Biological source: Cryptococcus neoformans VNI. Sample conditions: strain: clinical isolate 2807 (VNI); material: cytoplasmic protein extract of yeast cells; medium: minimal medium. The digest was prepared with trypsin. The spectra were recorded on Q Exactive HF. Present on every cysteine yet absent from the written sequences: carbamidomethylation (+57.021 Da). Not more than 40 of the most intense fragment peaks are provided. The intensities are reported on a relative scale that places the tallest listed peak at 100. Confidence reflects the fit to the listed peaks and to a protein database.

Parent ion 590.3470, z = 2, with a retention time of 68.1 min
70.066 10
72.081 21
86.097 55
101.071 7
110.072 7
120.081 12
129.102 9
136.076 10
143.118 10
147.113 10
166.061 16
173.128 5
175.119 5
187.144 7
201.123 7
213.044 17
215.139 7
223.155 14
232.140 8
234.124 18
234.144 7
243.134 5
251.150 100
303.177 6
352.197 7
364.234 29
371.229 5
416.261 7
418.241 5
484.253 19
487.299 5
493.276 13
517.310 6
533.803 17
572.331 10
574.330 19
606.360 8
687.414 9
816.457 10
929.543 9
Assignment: LHLELGVVSGR - 99%
Mods: none | Calculated mass: 1178.6772 Da | Cleavages seen: 9 of 10 | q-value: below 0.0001 | Measured neutral mass: 1178.679 Da | Stretches of unproven order: V8-S9
Peak annotations:
70.066 10 unknown
72.081 21 imm V
86.097 55 imm L/I
101.071 7 unknown
110.072 7 imm H
120.081 12 unknown
129.102 9 unknown
136.076 10 unknown
143.118 10 unknown
147.113 10 unknown
166.061 16 unknown
173.128 5 unknown
175.119 5 y1+
187.144 7 unknown
201.123 7 unknown
213.044 17 unknown
215.139 7 internal-LE-CO
223.155 14 a2+
232.140 8 y2+
234.124 18 unknown
234.144 7 unknown
243.134 5 internal-LE
251.150 100 b2+
303.177 6 unknown
352.197 7 unknown
364.234 29 b3+
371.229 5 unknown
416.261 7 unknown
418.241 5 y4+
484.253 19 unknown
487.299 5 unknown
493.276 13 b4+
517.310 6 y5+
533.803 17 y10++
572.331 10 unknown
574.330 19 y6+
606.360 8 b5+
687.414 9 y7+
816.457 10 y8+
929.543 9 y9+